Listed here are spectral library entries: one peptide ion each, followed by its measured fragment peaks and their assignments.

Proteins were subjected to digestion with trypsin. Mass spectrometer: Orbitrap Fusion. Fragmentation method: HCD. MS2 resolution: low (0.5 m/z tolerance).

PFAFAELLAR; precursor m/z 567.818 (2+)
120.1, 0.15 = immonium F
121.2, 0.01
130.2, 0.02
136.0, 0.02
159.1, 0.01
175.2, 0.06 = y1
191.2, 0.04
201.2, 0.02
217.2, 0.65 = a2
218.2, 0.09
219.1, 0.05
229.1, 0.01
245.1, 0.40 = b2
246.1, 0.08
251.1, 0.02
314.2, 0.01
316.2, 0.27 = b3
317.1, 0.07
342.3, 0.02 = y3-NH3
348.3, 0.02
359.2, 0.06 = y3
366.2, 0.01
387.3, 0.01
392.2, 0.01
419.1, 0.02
435.3, 0.07 = a4
436.3, 0.02
437.3, 0.02
443.4, 0.01
455.4, 0.02
461.4, 0.02
463.3, 0.05 = b4
464.3, 0.02 = b4+i
472.3, 0.12 = y4
473.4, 0.04 = y4+i
499.4, 0.02
506.3, 0.03 = a5
511.4, 0.03
524.4, 0.02
532.3, 0.02
534.2, 0.02
538.2, 0.02
549.3, 0.04
550.3, 0.04
553.3, 0.01
559.1, 0.03
560.1, 0.02
574.3, 0.01
584.4, 0.02
601.4, 0.16 = y5
602.4, 0.04 = y5+i
645.4, 0.01
672.5, 0.36 = y6
673.5, 0.11 = y6+i
747.4, 0.02
819.5, 0.55 = y7
820.5, 0.24 = y7+i
873.5, 0.01
890.6, 1.00 = y8
891.5, 0.50 = y8+i
892.4, 0.04
1037.7, 0.46 = y9
1038.7, 0.28 = y9+i
1039.8, 0.01
Chance of being right: 99%

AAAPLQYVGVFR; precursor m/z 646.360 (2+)
115.2, 0.18 = a2
120.1, 0.08 = immonium F
129.2, 0.08
130.1, 0.06
136.1, 0.10 = immonium Y
141.1, 0.07
143.1, 0.36 = b2
159.1, 0.08
169.1, 0.17
175.2, 0.10 = y1
183.2, 0.35
199.1, 0.07
211.2, 0.26
214.1, 0.10 = b3
228.2, 0.06
247.1, 0.08
272.2, 0.12
282.2, 0.09
305.2, 0.08 = y2-NH3
322.3, 0.11 = y2
339.2, 0.33
396.3, 0.07 = a5
401.3, 0.07
410.3, 0.06
414.3, 0.10
425.8, 0.10
456.3, 0.06
462.3, 0.24
463.0, 0.11
478.3, 0.35 = y4
479.2, 0.08 = y4+i
502.3, 0.09
504.3, 0.06
531.4, 0.17
540.1, 1.00 = y9^2
543.3, 0.06
573.5, 0.09
575.6, 0.31 = y10^2
577.3, 0.28 = y5
578.4, 0.12 = y5+i
601.3, 0.06
615.6, 0.07
630.5, 0.08
634.4, 0.06
636.7, 0.09
637.6, 0.21 = p-H2O^2
740.4, 0.66 = y6
741.4, 0.28 = y6+i
743.5, 0.12
744.6, 0.08
826.5, 0.11
851.5, 0.12 = y7-NH3
868.5, 0.80 = y7
869.5, 0.41 = y7+i
870.5, 0.07
901.4, 0.09
923.5, 0.12
924.5, 0.07
981.6, 0.36 = y8
982.6, 0.18 = y8+i
1000.7, 0.07
1021.6, 0.07
1078.7, 0.66 = y9
1079.6, 0.39 = y9+i
Chance of being right: 99%

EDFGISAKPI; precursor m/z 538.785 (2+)
120.2, 1.00 = immonium F
121.2, 0.10
129.2, 0.93
130.1, 0.13
136.2, 0.17
143.1, 0.08
159.1, 0.06
175.2, 0.10
199.1, 0.13
200.2, 0.18
205.1, 0.07
217.1, 0.15 = a2
223.1, 0.07
227.1, 0.21 = b2-H2O
229.2, 0.79 = y2
230.1, 0.11
234.2, 0.13
235.2, 0.11
245.1, 0.38 = b2
287.2, 0.22
311.2, 0.14
320.2, 0.06
329.2, 0.08
346.2, 0.10
357.2, 0.17 = y3
358.2, 0.09
374.1, 0.27 = b3-H2O
375.1, 0.07
385.1, 0.06
403.2, 0.07
416.8, 0.08 = y8^2
428.4, 0.10 = y4
431.2, 0.33 = b4-H2O
432.3, 0.08 = b4-H2O+i
449.3, 0.09 = b4
457.3, 0.07
497.5, 0.07 = y5-H2O
515.4, 0.60 = y5
516.4, 0.29
517.3, 0.07
553.3, 0.09
560.4, 0.09
576.5, 0.06
589.3, 0.07
590.4, 0.11
591.3, 0.07
604.4, 0.06
627.6, 0.15
628.5, 0.16 = y6
629.4, 0.07 = y6+i
640.5, 0.11
658.0, 0.09
675.6, 0.06
676.6, 0.12
677.5, 0.09
685.5, 0.26 = y7
686.5, 0.10 = y7+i
720.4, 0.06 = b7
721.4, 0.09
722.4, 0.12
725.7, 0.06
832.6, 0.09 = y8
833.5, 0.07
835.5, 0.06
Chance of being right: 99%

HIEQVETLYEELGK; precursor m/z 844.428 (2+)
110.2, 0.32
129.1, 0.16 = y1-H2O
130.1, 0.09
136.1, 0.28 = immonium Y
147.1, 0.13 = y1
159.1, 0.06
178.2, 0.10
186.2, 0.10 = y2-H2O
204.2, 0.32 = y2
223.2, 1.00 = a2
224.2, 0.13
251.2, 0.85 = b2
252.2, 0.16
279.1, 0.09
317.3, 0.21 = y3
362.2, 0.24 = b3-H2O
371.2, 0.07
380.2, 0.17 = b3
422.2, 0.06
446.3, 0.18 = y4
447.3, 0.07 = y4+i
466.9, 0.13
508.3, 0.16 = b4
509.3, 0.06 = b4+i
557.4, 0.13 = b9^2 or y5-H2O
560.3, 0.07
562.5, 0.06
575.4, 0.18 = y5
607.4, 0.18 = b5
608.4, 0.09 = b5+i
619.4, 0.06
636.4, 0.12
736.5, 0.12 = b6
738.5, 0.19 = y6
739.5, 0.09 = y6+i
819.4, 0.08 = b7-H2O
826.6, 0.07
835.8, 0.19 = p-H2O^2
836.7, 0.15
837.5, 0.10 = b7
838.7, 0.10
846.5, 0.10
849.2, 0.06
850.4, 0.06
851.5, 0.07 = y7
852.6, 0.06
909.0, 0.11
932.6, 0.09 = b8-H2O
933.6, 0.07
950.6, 0.24 = b8
951.5, 0.15 = b8+i
952.5, 0.18 = y8
953.5, 0.12 = y8+i
959.6, 0.08
1003.6, 0.10
1068.7, 0.07
1081.6, 0.16 = y9
1082.6, 0.16
1113.6, 0.12 = b9
1180.6, 0.08 = y10
1181.6, 0.06 = y10+i
1437.8, 0.13 = y12
1438.8, 0.14
1439.8, 0.06
Chance of being right: 99%